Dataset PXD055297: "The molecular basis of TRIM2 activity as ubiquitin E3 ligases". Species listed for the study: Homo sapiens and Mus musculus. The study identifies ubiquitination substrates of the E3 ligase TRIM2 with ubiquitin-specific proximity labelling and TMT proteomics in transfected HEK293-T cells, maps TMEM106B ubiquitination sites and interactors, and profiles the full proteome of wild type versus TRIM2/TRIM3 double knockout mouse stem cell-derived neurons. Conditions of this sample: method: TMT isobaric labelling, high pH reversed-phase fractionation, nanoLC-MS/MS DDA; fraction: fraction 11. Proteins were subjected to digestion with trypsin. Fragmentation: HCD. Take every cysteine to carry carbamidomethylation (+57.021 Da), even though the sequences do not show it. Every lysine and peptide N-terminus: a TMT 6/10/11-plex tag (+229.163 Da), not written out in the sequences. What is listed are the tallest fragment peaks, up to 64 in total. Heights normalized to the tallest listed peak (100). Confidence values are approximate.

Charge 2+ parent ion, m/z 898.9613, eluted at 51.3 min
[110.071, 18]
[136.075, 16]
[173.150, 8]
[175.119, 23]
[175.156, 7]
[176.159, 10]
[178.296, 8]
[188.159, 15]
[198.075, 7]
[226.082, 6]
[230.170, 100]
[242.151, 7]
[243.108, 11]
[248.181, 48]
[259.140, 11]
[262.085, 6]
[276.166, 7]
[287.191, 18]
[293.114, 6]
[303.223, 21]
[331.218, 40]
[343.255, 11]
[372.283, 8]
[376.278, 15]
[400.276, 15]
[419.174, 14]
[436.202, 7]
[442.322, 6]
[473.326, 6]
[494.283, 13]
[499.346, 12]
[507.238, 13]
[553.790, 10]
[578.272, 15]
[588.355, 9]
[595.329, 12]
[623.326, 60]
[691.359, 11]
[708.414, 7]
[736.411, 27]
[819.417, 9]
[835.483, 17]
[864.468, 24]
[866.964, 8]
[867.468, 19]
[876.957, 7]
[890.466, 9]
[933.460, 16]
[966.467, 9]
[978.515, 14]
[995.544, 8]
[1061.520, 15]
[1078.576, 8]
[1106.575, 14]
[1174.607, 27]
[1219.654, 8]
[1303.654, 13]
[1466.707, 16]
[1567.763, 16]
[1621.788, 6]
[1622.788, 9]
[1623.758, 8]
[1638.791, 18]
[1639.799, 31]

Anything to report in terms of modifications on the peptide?
Nope.

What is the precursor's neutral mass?
Neutral mass: 1795.908 Da; formula: (m/z − 1.00728) × 2.

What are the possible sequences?
TYELQNQLAACTR
Conf.: 99%

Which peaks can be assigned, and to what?
230.170: cleaved tag
623.326: b3
331.218: b1
1174.607: y10
736.411: b4
864.468: b5
175.119: y1
303.223: a1
136.075: imm(Y)
933.460: y8
1466.707: y12
578.272: y5
1061.520: y9
419.174: y3-17
978.515: b6
1106.575: b7
1303.654: y11
494.283: b2
507.238: y4
595.329: a3
691.359: y6
243.108: internal QN
259.140: y2-17
1622.788: b12
819.417: y7
1078.576: a7
1219.654: b8
436.202: y3
276.166: y2
708.414: a4
242.151: internal LQ
262.085: internal CT
293.114: internal YE

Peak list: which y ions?
y1, y2, y3, y4, y5, y6, y7, y8, y9, y10, y11 and y12.

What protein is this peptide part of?
Fibronectin type III and SPRY domain-containing protein 1 (FSD1, Q9BTV5, Homo sapiens), residues 77 to 89 (other genes whose proteins hold it: 1).